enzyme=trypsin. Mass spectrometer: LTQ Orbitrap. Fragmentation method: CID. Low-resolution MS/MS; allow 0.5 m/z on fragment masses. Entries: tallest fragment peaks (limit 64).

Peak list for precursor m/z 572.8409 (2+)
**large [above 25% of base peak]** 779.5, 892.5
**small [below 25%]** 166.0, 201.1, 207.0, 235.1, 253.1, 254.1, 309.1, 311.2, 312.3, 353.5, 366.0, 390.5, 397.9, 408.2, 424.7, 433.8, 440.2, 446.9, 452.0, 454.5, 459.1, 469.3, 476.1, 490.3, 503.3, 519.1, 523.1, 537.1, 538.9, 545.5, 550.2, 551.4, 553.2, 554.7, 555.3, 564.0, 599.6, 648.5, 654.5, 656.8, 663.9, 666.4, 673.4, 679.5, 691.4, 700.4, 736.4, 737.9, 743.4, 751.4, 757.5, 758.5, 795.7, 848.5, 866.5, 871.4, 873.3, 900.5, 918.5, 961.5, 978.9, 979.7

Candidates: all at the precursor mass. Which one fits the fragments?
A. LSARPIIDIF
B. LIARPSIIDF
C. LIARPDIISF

Best fit: C

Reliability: 99%
Peaks accounted for: 166.0 -> y1+ | 235.1 -> y2-H2O+ | 253.1 -> y2+ | 366.0 -> y3+ | 446.9 -> b8++ | 454.5 -> b4+ | 490.3 -> b9++ | 564.0 -> p-H2O++ | 691.4 -> y6+ | 779.5 -> b7+ | 892.5 -> b8+ | 918.5 -> y8+ | 979.7 -> b9+